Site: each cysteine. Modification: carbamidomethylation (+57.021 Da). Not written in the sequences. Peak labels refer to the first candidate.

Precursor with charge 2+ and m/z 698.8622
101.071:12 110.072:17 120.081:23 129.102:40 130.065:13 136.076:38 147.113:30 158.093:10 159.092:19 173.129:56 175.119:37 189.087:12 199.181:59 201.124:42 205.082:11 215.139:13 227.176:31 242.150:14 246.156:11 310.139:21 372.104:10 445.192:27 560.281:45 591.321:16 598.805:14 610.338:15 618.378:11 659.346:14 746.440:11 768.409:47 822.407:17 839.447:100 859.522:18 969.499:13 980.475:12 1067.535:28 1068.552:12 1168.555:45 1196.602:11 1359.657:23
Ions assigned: 175.119: y1+ +R, 610.338: y6+, 768.409: y8+ +AS, 839.447: y9+ +A, 1196.602: y12+ +EDI, 598.805: y12++, 201.124: b2+ +SL, 445.192: b4+ +ED, 158.093: y1-NH3+, 173.129: a2+, 242.150: VAA internal, 110.072: Imm-H
ID: SLEDIAASHVAAGR
Reliability: 90%
PTMs: none
Elemental formula: C58H97N19O21
Theoretical neutral mass: 1395.7106 Da
Mass error: -0.6 ppm
Share of listed intensity explained: 39%
Backbone bonds with an ion: 6 of 13
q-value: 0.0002
Source protein: Protein transport protein Sec31, putative (Tb11.02.4040, Q385F2)
Protein positions: 470-483
Precursor neutral mass: 1395.710 Da
Residues whose order the peaks leave open: S1-L2, E3-D4, A7-S8, H9-G13

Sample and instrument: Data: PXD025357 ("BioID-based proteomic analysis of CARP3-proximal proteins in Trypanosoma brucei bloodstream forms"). Species sampled: Trypanosoma brucei. Conditions of this sample: material: cells; time: bloodstream form. Digestion: trypsin. Mass spectrometer used: Q Exactive. These are deconvoluted peaks, so an ion of higher charge, the precursor included, can appear at its 1+ m/z.